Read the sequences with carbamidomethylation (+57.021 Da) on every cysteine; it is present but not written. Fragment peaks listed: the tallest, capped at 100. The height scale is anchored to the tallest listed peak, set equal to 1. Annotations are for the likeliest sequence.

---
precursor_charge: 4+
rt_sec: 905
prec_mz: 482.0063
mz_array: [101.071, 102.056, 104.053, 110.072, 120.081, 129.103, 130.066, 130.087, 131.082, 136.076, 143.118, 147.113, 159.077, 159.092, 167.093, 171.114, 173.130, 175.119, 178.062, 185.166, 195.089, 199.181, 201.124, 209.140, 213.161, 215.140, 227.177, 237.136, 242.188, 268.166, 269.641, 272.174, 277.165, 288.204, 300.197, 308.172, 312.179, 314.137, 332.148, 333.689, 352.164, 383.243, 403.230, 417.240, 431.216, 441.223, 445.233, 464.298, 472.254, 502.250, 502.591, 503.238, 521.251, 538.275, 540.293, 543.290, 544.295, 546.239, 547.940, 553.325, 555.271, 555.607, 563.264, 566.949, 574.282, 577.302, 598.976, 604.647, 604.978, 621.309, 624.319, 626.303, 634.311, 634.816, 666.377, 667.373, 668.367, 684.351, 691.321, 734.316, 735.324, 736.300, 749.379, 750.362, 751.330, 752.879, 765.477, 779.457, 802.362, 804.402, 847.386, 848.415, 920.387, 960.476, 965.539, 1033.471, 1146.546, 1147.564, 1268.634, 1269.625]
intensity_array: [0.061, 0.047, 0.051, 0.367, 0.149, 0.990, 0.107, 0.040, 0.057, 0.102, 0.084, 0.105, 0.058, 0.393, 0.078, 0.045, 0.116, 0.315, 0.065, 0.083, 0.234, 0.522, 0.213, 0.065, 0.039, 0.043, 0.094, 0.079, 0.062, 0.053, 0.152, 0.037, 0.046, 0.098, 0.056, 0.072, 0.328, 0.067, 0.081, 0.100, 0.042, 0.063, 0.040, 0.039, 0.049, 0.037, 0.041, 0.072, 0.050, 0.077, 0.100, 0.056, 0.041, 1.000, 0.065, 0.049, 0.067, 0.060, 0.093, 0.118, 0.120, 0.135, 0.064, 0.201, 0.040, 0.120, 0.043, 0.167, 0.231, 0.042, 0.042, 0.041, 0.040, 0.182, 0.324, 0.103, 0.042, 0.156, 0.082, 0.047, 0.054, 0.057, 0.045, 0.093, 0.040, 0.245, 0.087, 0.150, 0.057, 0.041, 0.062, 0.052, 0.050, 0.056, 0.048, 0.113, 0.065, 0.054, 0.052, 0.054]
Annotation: 175.119 y1 +R; 312.179 y2 +H; 441.223 y3 +E; 538.275 y4 +P; 269.641 y4++; 666.377 y5 +K; 333.689 y5++; 779.457 y6 +L; 965.539 y7 +W; 577.302 y9++ +GM; 1268.634 y10 +N[+0.9840]; 634.816 y10++; 684.351 y11++ +V; 752.879 y12++ +H; 547.940 y13+++ +H; 566.949 y14+++ +G; 604.647 y15+++ +L; 227.177 b2 +LL; 960.476 b9; 1146.546 b10 +W; 521.251 y4-NH3; 626.303 y10-NH3++; 199.181 a2; 143.118 internal LG-CO; 167.093 internal GH-CO; 171.114 internal LG; 195.089 internal GH; 209.140 internal HV-CO; 237.136 internal HV; 242.188 internal LK; 308.172 internal LGH; 332.148 internal GHH; 352.164 internal HVN[+0.9840]; 431.216 internal GHHV; 445.233 internal LGHH; 102.056 immonium E; 104.053 immonium M; 110.072 immonium H; 159.092 immonium W; 604.978 y15+++ isotope
Peptide call: LLGHHVN[+0.9840]GMWLKPEHR
P(correct): 0.99
PTMs: deamidation on N7; Chemical formula: C87H133N27O21S; Monoisotopic mass: 1923.9890 Da; Precursor mass error: +3.7 ppm; Backbone bonds with an ion: 14 of 15; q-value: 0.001; Protein match: Aldehyde dehydrogenase family 16 member A1 (Aldh16a1, Q571I9); Protein positions: 39-54; Neutral mass: 1923.996 Da; Residues whose order the peaks leave open: G8-M9

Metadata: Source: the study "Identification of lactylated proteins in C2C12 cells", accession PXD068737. Source species: Mus musculus. The study examines a lactate-responsive subtype of mitochondria-derived vesicles in mouse C2C12 muscle cells. Cells treated with lactate were lysed and lactylated proteins were enriched by immunoprecipitation with an anti-lactyl-lysine antibody and identified by LC-MS/MS. A single immunoprecipitation run is deposited. Recorded for this sample: strain: C2C12; material: cells; treatment: lactate; dose: 50 mM; extract: anti-lactyl-lysine immunoprecipitation. Proteolysis: trypsin. The mass spectrometer used was Orbitrap Exploris 480, with HCD as the fragmentation method.